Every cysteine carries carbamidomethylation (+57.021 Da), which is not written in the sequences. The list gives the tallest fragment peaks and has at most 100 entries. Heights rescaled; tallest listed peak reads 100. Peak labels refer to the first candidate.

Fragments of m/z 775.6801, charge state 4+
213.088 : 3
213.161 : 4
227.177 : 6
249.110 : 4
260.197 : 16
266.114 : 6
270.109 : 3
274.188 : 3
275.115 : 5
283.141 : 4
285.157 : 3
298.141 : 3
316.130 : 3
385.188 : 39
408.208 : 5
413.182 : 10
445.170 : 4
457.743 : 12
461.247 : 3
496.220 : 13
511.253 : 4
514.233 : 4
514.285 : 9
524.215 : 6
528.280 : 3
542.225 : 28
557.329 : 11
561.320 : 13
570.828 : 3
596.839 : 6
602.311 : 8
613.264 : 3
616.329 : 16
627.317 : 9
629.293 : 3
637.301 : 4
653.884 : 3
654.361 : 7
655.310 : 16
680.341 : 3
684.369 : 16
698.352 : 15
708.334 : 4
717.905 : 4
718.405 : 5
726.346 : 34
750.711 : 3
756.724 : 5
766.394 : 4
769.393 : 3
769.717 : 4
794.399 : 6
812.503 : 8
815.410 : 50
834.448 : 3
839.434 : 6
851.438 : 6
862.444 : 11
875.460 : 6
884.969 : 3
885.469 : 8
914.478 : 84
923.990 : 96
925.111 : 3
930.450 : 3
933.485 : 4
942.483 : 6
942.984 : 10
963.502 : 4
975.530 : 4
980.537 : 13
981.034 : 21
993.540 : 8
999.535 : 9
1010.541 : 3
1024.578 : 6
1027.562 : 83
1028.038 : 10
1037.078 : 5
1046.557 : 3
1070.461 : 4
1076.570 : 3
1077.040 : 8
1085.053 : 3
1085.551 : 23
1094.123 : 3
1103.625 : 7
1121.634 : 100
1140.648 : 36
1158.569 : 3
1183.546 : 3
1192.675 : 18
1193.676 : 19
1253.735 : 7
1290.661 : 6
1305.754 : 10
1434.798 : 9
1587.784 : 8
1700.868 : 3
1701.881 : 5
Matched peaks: y2 +IK at 260.197 | y5 +PAE at 557.329 | y7 +RV at 812.503 | y9 +PD at 1024.578 | y10 +P at 1121.634 | y10²⁺ at 561.320 | y11 +A at 1192.675 | y11²⁺ at 596.839 | y12 +L at 1305.754 | y13 +E at 1434.798 | y13²⁺ at 717.905 | y16²⁺ +E[Dehydrated]GF at 875.460 | y17²⁺ +P at 923.990 | y17³⁺ at 616.329 | y18²⁺ +L at 980.537 | y19²⁺ +I at 1037.078 | b5 at 528.280 | b7 +VG at 684.369 | b8 +M at 815.410 | b8²⁺ at 408.208 | b9 +V at 914.478 | b9²⁺ at 457.743 | b10 +L at 1027.562 | b10²⁺ at 514.285 | b11 +I at 1140.648 | b11²⁺ at 570.828 | b12 +L at 1253.735 | y10-H2O at 1103.625 | b3-H2O at 283.141 | b5-NH3 at 511.253 | b10-NH3 at 1010.541 | b19-H2O²⁺ at 981.034 | int. PD at 213.088 | int. VL at 213.161 | int. LI at 227.177 | int. PE[Dehydrated]G at 266.114 | int. PAE at 298.141 | int. E[Dehydrated]GF at 316.130 | int. PE[Dehydrated]GF at 413.182 | int. E[Dehydrated]GFE at 445.170 | int. PE[Dehydrated]GFE at 542.225 | int. PE[Dehydrated]GFEL at 655.310 | y13²⁺ isotope at 718.405 | y11 isotope at 1193.676
Possible peptides:
- KGDLNVGMVLILPE[Dehydrated]GFELAPPDRVPAEIK (prob. 85%)
From protein: Cytochrome f (petA, P23577)
Position in protein: 97-125
Organism: Chlamydomonas reinhardtii
Measured neutral mass: 3098.691 Da
Residues whose order the peaks leave open: K1-N5, V6-G7, E14-F16, P21-D22, R23-V24, P25-E27, I28-K29

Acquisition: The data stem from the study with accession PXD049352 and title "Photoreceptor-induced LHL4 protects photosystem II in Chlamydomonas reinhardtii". The sample analysed here came from Chlamydomonas reinhardtii. Enzyme used for proteolysis: trypsin. The experiment used Orbitrap Exploris 480 as its mass spectrometer.